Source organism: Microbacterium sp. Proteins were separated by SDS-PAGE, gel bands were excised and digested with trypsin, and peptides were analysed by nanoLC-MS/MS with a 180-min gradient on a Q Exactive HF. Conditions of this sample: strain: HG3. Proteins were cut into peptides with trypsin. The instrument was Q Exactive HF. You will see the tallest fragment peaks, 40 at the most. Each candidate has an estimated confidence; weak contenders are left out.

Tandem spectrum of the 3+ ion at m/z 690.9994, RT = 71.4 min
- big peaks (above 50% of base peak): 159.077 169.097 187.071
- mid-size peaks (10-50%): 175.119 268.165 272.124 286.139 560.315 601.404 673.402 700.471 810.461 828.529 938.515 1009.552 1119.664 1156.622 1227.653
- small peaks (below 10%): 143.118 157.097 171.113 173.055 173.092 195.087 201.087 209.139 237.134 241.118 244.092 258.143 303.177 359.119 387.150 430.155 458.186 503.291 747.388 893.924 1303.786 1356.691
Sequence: DAVGDADAEAFAQHLGSIQR, secure, 99%
Formula: C87H135N27O32
Monoisotopic mass: 2069.9766 Da
Error: -0.1 ppm
Explained intensity: 70%
Measured neutral mass: 2069.976 Da
Residues whose order the peaks leave open: D1-A2, G4-D5, A6-A8, S17-I18
What each peak is: int. AV-CO at 143.118 | int. VG at 157.097 | a2+ at 159.077 | int. AV at 171.113 | int. GD at 173.055 | int. AE-CO at 173.092 | y1+ at 175.119 | b2+ at 187.071 | int. AE at 201.087 | int. GDA at 244.092 | a3+ at 258.143 | int. VGD at 272.124 | b3+ at 286.139 | y2+ at 303.177 | int. GDAD at 359.119 | int. ADAE at 387.150 | b5+ at 458.186 | y4+ at 503.291 | y5+ at 560.315 | y6+ at 673.402 | y7+ at 810.461 | y8+ at 938.515 | y9+ at 1009.552 | y10+ at 1156.622 | y11+ at 1227.653 | y12+ at 1356.691